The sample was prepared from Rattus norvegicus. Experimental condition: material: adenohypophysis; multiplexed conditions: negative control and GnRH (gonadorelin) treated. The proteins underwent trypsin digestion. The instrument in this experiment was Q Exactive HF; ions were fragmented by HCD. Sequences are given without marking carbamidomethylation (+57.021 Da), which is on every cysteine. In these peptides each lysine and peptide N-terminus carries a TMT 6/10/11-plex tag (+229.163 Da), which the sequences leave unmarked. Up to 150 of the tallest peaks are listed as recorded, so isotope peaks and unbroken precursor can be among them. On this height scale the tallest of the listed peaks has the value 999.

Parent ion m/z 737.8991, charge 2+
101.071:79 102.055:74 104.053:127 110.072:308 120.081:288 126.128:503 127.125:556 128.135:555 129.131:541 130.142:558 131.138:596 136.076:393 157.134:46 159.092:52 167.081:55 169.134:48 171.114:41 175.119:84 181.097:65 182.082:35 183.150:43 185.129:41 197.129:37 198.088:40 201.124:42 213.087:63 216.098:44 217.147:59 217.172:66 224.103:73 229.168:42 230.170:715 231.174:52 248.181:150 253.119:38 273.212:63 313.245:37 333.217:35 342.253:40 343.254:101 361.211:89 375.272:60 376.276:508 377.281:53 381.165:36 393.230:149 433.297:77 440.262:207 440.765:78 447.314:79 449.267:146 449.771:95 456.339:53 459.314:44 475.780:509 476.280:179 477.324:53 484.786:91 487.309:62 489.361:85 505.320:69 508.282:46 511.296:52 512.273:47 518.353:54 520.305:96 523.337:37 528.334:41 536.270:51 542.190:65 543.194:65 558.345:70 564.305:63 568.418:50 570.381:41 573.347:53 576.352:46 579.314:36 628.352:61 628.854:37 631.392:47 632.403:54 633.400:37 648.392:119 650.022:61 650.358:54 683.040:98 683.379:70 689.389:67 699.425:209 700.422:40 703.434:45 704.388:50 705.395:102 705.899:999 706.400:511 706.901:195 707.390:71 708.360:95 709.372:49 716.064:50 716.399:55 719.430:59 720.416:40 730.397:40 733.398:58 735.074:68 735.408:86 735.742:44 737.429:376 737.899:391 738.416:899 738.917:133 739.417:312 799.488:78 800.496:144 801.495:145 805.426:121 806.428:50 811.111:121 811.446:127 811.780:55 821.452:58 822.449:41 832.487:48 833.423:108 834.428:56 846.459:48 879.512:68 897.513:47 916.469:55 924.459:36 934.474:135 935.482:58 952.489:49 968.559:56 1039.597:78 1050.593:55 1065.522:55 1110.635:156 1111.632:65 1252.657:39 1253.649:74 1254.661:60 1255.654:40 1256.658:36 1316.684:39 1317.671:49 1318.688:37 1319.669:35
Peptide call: MFAEIMM[+15.9949]K
Confidence in the match: 80%
Close rivals: MFAEIM[+15.9949]MK - 10%
The site of the modification is ambiguous.
Organism: Rattus norvegicus
Observed mass: 1473.784 Da
Explained peaks (top candidate): 376.276 [y1] | 361.211 [b1] | 508.282 [b2] | 579.314 [b3] | 708.360 [b4] | 821.452 [b5] | 952.489 [b6] | 459.314 [y2-CH4SO] | 832.487 [y5-CH4SO] | 1050.593 [y7-CH4SO] | 934.474 [b6-H2O] | 333.217 [a1] | 705.899 [precursor-CH4SO²⁺] | 737.899 [precursor²⁺] | 102.055 [immonium E] | 104.053 [immonium M] | 120.081 [immonium F] | 230.170 [intact tag] | 126.128 [tag reporter] | 127.125 [tag reporter] | 128.135 [tag reporter] | 129.131 [tag reporter] | 130.142 [tag reporter] | 131.138 [tag reporter] | 231.174 [intact tag M+1] | 377.281 [y1 M+1] | 706.400 [precursor-CH4SO²⁺ M+1] | 706.901 [precursor-CH4SO²⁺ M+2] | 822.449 [b5 M+1] | 935.482 [b6-H2O M+1]